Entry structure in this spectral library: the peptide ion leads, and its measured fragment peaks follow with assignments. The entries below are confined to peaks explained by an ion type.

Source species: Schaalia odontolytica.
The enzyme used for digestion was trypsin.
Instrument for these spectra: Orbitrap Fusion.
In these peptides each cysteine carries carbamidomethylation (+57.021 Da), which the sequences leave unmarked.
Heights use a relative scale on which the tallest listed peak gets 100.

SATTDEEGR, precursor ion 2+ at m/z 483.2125
<pre>
  MZ: 131.081 | int: 24 | annotation: a2
  MZ: 159.076 | int: 21 | annotation: b2
  MZ: 173.092 | int: 2 | annotation: int. AT
  MZ: 175.106 | int: 6 | annotation: int. TT-CO
  MZ: 185.092 | int: 5 | annotation: int. TT-H2O
  MZ: 203.102 | int: 5 | annotation: int. TT
  MZ: 217.081 | int: 2 | annotation: int. TD
  MZ: 232.140 | int: 12 | annotation: y2
  MZ: 242.113 | int: 4 | annotation: b3-H2O
  MZ: 260.124 | int: 3 | annotation: b3
  MZ: 343.162 | int: 2 | annotation: b4-H2O
  MZ: 344.648 | int: 1 | annotation: y6-H2O++
  MZ: 361.182 | int: 11 | annotation: y3
  MZ: 472.215 | int: 3 | annotation: y4-H2O
  MZ: 490.225 | int: 38 | annotation: y4
  MZ: 588.229 | int: 1 | annotation: y5-NH3
  MZ: 688.288 | int: 6 | annotation: y6-H2O
  MZ: 706.300 | int: 93 | annotation: y6
  MZ: 789.336 | int: 13 | annotation: y7-H2O
  MZ: 807.348 | int: 100 | annotation: y7
  MZ: 860.371 | int: 11 | annotation: y8-H2O
  MZ: 878.388 | int: 2 | annotation: y8
</pre>
Chance of being right: 0.99

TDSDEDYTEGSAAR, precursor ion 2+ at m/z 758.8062
<pre>
  MZ: 136.075 | int: 3 | annotation: imm. Y
  MZ: 175.071 | int: 2 | annotation: int. DS-CO
  MZ: 175.119 | int: 5 | annotation: y1
  MZ: 189.087 | int: 11 | annotation: a2
  MZ: 203.066 | int: 7 | annotation: int. DS
  MZ: 217.082 | int: 27 | annotation: b2
  MZ: 245.076 | int: 5 | annotation: int. DE
  MZ: 246.156 | int: 3 | annotation: y2
  MZ: 286.103 | int: 3 | annotation: b3-H2O
  MZ: 300.083 | int: 2 | annotation: int. DSD-H2O
  MZ: 304.113 | int: 6 | annotation: b3
  MZ: 314.098 | int: 2 | annotation: int. SDE-H2O
  MZ: 317.193 | int: 5 | annotation: y3
  MZ: 318.093 | int: 2 | annotation: int. DSD
  MZ: 332.108 | int: 3 | annotation: int. SDE
  MZ: 345.140 | int: 3 | annotation: int. EGSA
  MZ: 360.103 | int: 3 | annotation: int. DED
  MZ: 401.130 | int: 8 | annotation: b4-H2O
  MZ: 404.225 | int: 4 | annotation: y4
  MZ: 419.140 | int: 9 | annotation: b4
  MZ: 447.135 | int: 11 | annotation: int. DSDE
  MZ: 461.246 | int: 39 | annotation: y5
  MZ: 530.168 | int: 2 | annotation: b5-H2O
  MZ: 548.184 | int: 4 | annotation: b5
  MZ: 572.276 | int: 2 | annotation: y6-H2O
  MZ: 590.289 | int: 34 | annotation: y6
  MZ: 645.200 | int: 5 | annotation: b6-H2O
  MZ: 663.210 | int: 7 | annotation: b6
  MZ: 673.326 | int: 3 | annotation: y7-H2O
  MZ: 691.336 | int: 100 | annotation: y7
  MZ: 808.263 | int: 3 | annotation: b7-H2O
  MZ: 836.388 | int: 3 | annotation: y8-H2O
  MZ: 854.400 | int: 74 | annotation: y8
  MZ: 951.416 | int: 4 | annotation: y9-H2O
  MZ: 969.426 | int: 94 | annotation: y9
  MZ: 1080.457 | int: 2 | annotation: y10-H2O
  MZ: 1098.468 | int: 54 | annotation: y10
  MZ: 1195.491 | int: 1 | annotation: y11-H2O
  MZ: 1213.495 | int: 31 | annotation: y11
  MZ: 1282.518 | int: 4 | annotation: y12-H2O
  MZ: 1300.527 | int: 47 | annotation: y12
  MZ: 1415.554 | int: 2 | annotation: y13
</pre>
Chance of being right: 0.99